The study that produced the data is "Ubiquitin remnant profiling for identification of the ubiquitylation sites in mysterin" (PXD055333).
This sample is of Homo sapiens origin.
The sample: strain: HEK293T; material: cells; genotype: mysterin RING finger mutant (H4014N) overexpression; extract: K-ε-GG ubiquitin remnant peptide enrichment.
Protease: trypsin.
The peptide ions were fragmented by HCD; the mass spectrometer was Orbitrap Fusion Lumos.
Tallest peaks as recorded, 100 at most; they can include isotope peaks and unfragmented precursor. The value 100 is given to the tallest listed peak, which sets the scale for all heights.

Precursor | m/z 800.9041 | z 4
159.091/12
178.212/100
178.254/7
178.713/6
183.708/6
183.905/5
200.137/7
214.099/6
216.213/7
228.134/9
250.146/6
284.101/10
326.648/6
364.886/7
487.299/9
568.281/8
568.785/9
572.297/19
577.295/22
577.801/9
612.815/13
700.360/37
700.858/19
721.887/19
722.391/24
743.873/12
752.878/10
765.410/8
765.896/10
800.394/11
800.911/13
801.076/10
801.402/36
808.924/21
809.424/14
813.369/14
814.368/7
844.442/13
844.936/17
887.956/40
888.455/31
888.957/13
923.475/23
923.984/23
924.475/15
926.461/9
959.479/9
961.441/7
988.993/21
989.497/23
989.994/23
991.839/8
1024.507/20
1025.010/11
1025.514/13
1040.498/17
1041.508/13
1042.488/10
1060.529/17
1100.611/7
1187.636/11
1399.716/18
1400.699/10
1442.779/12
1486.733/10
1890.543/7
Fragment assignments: 887.956 = y18^2; 888.455 = y18^2 M+1; 722.391 = y14^2 M+1; 989.994 = y20^2 M+2; 989.497 = y20^2 M+1; 923.984 = y19^2 M+1; 923.475 = y19^2; 808.924 = y16^2; 988.993 = y20^2; 1024.507 = y21^2; 721.887 = y14^2; 1040.498 = b9; 844.936 = y17^2 M+1; 809.424 = y16^2 M+1; 813.369 = b7; 844.442 = y17^2; 888.957 = y18^2 M+2; 1025.514 = y21^2 M+2; 1041.508 = b9 M+1; 800.911 = parent^4; 1442.779 = y14; 1025.010 = y21^2 M+1; 1187.636 = y11; 487.299 = y4; 926.461 = b8; 765.410 = y15^2; 1100.611 = y10; 814.368 = b7 M+1
Call: QEIQEGQINIAMASASSPASSGGSGK(gg)LPSRK
Confidence in the match: moderate
Not ruled out: QEIQEGQINIAMASASSPASSGGSGKLPSRK(gg) - very low
The site of the modification is ambiguous.
Taxon: Homo sapiens